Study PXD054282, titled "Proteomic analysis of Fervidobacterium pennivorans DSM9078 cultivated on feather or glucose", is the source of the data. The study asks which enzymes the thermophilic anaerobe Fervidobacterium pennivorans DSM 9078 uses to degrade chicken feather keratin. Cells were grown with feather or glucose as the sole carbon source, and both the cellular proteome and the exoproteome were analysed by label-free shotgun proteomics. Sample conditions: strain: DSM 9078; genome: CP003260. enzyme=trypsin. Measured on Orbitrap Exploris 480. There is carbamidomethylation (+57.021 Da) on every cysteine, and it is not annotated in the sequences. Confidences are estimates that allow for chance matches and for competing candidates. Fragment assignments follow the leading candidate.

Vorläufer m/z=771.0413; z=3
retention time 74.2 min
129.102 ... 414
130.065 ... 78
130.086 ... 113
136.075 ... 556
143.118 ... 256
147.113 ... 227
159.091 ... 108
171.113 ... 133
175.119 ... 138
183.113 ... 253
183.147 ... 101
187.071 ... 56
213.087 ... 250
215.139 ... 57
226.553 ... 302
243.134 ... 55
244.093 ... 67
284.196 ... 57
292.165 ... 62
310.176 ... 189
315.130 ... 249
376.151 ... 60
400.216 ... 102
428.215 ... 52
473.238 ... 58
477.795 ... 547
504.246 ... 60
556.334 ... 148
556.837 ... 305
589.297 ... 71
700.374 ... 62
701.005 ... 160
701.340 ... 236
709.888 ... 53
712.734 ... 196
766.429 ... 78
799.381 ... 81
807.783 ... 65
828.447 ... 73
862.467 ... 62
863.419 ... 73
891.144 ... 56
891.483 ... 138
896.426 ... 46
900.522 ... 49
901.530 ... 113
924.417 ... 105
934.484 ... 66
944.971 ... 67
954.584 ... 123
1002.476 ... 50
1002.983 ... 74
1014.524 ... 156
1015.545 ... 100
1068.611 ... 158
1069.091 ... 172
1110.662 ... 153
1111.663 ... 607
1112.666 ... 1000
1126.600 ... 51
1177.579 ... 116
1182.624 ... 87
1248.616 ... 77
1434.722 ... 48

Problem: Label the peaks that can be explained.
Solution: {"y1 +K": 147.113, "y2 +Y": 310.176, "y3 +Y": 473.238, "y5 +NI": 700.374, "y6 +K": 828.447, "y8 +GE": 1014.524, "y9 +Y": 1177.579, "y9 2+": 589.297, "y10 +A": 1248.616, "y11 +W": 1434.722, "y12 2+ +Y": 799.381, "y13 2+ +K": 863.419, "y14 2+ +Y": 944.971, "y15 2+ +D": 1002.476, "y16 3+ +P": 701.005, "y1-H2O": 129.102, "y1-NH3": 130.086, "y2-H2O": 292.165, "a2": 183.113, "internal-PDY": 376.151, "internal-PDYK": 504.246, "Y immonium": 136.075, "W immonium": 159.091, "y16 3+ 13C": 701.340, "y15 2+ 13C": 1002.983}

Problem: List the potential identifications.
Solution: [Gln->pyro-Glu]-QVPDYKYWAYGEKNIYYK
Confidence in the match: 0.99
Lower-ranked matches: nothing close